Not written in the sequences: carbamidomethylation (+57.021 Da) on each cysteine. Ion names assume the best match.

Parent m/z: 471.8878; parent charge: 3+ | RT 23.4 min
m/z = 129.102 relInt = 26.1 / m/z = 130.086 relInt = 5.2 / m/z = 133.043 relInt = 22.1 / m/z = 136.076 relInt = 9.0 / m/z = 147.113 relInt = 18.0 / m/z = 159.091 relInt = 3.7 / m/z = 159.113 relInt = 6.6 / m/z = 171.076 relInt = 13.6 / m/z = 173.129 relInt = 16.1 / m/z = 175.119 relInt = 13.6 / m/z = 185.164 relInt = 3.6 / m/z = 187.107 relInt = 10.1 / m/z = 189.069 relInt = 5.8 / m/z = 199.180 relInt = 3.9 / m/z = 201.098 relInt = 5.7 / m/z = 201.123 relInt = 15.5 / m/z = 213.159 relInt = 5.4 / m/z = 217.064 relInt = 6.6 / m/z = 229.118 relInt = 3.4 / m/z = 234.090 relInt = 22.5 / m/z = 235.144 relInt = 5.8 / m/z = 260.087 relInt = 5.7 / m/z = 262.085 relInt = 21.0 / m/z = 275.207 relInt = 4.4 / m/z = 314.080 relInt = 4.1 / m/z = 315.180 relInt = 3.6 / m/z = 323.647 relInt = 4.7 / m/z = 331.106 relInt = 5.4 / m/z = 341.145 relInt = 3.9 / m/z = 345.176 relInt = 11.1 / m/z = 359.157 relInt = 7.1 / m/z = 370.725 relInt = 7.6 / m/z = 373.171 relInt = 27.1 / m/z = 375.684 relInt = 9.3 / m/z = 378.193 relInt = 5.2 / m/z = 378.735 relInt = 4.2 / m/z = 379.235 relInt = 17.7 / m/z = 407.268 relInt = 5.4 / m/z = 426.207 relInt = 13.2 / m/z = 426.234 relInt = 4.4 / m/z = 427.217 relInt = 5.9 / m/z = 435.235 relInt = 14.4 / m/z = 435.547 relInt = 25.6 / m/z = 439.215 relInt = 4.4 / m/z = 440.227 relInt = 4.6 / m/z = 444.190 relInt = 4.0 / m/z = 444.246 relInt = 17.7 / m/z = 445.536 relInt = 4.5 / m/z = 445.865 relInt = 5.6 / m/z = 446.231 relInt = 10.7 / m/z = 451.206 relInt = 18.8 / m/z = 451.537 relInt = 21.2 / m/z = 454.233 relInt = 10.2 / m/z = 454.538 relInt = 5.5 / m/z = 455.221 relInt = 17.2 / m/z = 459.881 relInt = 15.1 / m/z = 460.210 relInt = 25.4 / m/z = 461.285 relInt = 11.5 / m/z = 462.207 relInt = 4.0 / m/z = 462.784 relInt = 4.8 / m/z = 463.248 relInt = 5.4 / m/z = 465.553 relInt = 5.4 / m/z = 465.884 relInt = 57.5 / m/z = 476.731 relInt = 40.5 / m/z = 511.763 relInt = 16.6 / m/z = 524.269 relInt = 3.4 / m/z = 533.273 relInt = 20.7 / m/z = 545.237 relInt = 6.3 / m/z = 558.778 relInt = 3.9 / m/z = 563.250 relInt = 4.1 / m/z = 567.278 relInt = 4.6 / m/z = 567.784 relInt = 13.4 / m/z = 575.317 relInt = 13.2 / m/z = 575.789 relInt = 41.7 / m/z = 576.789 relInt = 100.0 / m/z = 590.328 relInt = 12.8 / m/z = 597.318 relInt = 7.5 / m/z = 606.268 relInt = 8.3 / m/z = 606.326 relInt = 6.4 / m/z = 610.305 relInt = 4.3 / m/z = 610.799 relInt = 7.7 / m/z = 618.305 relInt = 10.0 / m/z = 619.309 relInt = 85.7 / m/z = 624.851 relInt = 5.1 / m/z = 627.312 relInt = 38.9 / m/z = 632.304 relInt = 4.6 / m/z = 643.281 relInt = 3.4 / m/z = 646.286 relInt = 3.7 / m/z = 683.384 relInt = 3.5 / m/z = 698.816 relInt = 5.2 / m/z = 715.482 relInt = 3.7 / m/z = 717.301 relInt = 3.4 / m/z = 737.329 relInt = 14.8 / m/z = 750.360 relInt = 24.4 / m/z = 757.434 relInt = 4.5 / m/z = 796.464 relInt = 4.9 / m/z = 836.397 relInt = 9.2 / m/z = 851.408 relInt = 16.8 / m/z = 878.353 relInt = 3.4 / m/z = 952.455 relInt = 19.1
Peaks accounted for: {"129.10": "y1-H2O", "130.09": "y1-NH3", "133.04": "a1", "147.11": "y1", "159.09": "Imm-W", "173.13": "int(SL-CO)", "201.12": "int(SL)", "234.09": "a2", "262.09": "b2", "275.21": "y2", "315.18": "int(WK)", "331.11": "b3-H2O", "375.68": "y5^2", "426.21": "y6^2", "444.19": "b4-H2O", "461.29": "y3", "465.88": "parent-H2O^3", "476.73": "y7^2", "524.27": "y8-H2O^2", "533.27": "y8^2", "545.24": "b5-H2O", "563.25": "b5", "567.78": "y9-H2O^2", "576.79": "y9^2", "590.33": "y4", "618.31": "y10-H2O^2", "627.31": "y10^2", "646.29": "b6-H2O", "750.36": "y5", "851.41": "y6", "952.46": "y7"}
Peptide call: CTSLTTCEWKK, probability 0.99
Modifications: only the fixed ones | Elemental formula: C59H96N16O20S2 | Theoretical neutral mass: 1412.6428 Da | Share of listed intensity explained: 45% | Backbone bonds with an ion: 10 of 10 | Precursor neutral mass: 1412.642 Da

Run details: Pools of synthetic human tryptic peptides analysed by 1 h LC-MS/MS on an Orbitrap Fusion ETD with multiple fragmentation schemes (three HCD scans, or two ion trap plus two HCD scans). Sample details: run type: standard. Precursor fragmentation: HCD. These are synthetic peptides, not a digest.